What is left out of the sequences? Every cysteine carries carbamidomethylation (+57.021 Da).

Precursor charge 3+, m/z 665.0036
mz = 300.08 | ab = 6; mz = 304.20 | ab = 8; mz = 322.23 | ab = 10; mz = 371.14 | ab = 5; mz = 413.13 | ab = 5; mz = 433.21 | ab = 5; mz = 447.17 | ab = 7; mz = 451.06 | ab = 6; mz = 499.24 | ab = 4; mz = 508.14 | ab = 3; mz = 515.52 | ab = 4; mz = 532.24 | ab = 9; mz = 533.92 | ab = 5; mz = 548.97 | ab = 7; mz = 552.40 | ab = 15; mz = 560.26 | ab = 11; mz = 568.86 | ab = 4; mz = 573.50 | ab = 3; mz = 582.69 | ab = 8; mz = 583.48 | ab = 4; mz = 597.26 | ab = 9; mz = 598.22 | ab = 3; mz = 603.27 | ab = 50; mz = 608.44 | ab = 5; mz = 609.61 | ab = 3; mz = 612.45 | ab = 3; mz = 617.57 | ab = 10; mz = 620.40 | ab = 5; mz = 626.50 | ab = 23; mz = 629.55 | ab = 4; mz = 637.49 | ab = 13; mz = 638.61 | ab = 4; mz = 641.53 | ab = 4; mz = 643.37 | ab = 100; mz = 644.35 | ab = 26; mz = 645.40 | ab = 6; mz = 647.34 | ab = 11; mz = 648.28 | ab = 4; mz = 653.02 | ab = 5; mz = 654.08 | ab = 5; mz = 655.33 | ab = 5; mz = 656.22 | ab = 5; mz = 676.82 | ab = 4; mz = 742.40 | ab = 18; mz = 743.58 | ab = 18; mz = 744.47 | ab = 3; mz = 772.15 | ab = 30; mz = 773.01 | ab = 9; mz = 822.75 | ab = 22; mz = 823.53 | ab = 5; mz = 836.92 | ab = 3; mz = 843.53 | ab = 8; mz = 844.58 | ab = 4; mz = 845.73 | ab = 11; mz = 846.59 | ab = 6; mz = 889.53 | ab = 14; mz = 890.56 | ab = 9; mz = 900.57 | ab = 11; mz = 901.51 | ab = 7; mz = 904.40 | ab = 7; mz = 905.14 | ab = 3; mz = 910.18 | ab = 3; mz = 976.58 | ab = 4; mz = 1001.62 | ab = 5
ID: ADYTGPDKQKFVPIEER, 0.99
Elemental formula: C89H137N23O29
Calculated monoisotopic mass: 1991.9953 Da
Bonds covered: 10 of 16
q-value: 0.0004
Protein match: Citrate synthase 2 (citZ, P39120)
Position in protein: 355-371
Observed mass: 1991.989 Da
Residues whose order the peaks leave open: A1-D2, T4-G5, P6-D7, P13-E15, E16-R17
Fragment assignments: y2 304.20 | y5 643.37 | y6 742.40 | y7 889.53 | y9++ 573.50 | y10++ 637.49 | y12++ 743.58 | y14++ 822.75 | y15+++ 603.27 | b5 508.14 | b9 976.58 | b11++ 626.50 | b15++ 845.73 | b11-H2O++ 617.57 | a3 or y5++ 322.23 | y13++ or b14-H2O++ 772.15 | y5 13C 644.35 | y7 13C 890.56

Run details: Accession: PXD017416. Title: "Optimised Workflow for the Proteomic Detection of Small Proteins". organism=Bacillus subtilis subsp. subtilis str. 168. Conditions of this sample: strain: 168 trp+; material: cells (intracellular proteins); extract: Arg-C digest; method: LTQ Orbitrap Elite, CID. Peptides were fragmented with CID. Fragment m/z values are accurate only to about 0.5.